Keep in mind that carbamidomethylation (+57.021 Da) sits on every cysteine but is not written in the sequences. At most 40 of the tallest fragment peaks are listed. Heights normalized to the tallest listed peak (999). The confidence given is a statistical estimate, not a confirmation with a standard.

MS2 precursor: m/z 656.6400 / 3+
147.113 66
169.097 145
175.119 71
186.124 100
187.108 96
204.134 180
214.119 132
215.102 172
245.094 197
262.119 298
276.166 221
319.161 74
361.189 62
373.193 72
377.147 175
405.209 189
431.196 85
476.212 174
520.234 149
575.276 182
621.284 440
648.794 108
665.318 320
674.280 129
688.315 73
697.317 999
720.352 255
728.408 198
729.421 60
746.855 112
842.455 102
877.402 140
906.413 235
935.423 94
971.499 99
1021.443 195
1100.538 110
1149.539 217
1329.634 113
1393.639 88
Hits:
1) VDFNVPM(+15.99)KDGEVTDETR	secure, 99%
Calculated mass: 1966.8942 Da | Intensity explained: 78% | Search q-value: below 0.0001 | From protein: Phosphoglycerate kinase (pgk, A0ABM5M189) | Location: 20-36 | Protein's organism: Bacillus atrophaeus | Precursor neutral mass: 1966.898 Da | Residues whose order the peaks leave open: V1-D2, F3-N4, G10-E11
Interpreted peaks:
175.119	y1+
276.166	y2+
405.209	y3+
520.234	y4+
621.284	y5+
720.352	y6+
906.413	y8+
1021.443	y9+
1149.539	y10+
648.794	y11++
1393.639	y12+
697.317	y12++
746.855	y13++
877.402	y15++
215.102	b2+
476.212	b4+
575.276	b5+
1329.634	y12-CH4SO+
688.315	y12-H2O++
665.318	b12-H2O++
187.108	a2+
245.094	internal PM(+15.99)
262.119	internal FN
361.189	internal FNV
377.147	internal DFN
674.280	internal PM(+15.99)KDGE
Looks chimeric with: VNEENPVQAWK/2 at m/z 657.33, with y1+ 147.113, b2+ 214.119, y6+ 728.408, y7+ 842.455, y8+ 971.499, y9+ 1100.538

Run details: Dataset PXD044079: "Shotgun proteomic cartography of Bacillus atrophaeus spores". Source organism: Bacillus atrophaeus ATCC 9372. Conditions of this sample: strain: ATCC 9372; material: spores; extract: SDS-PAGE single band, trypsin digest. Proteins were cut into peptides with trypsin. Which instrument? Q Exactive HF.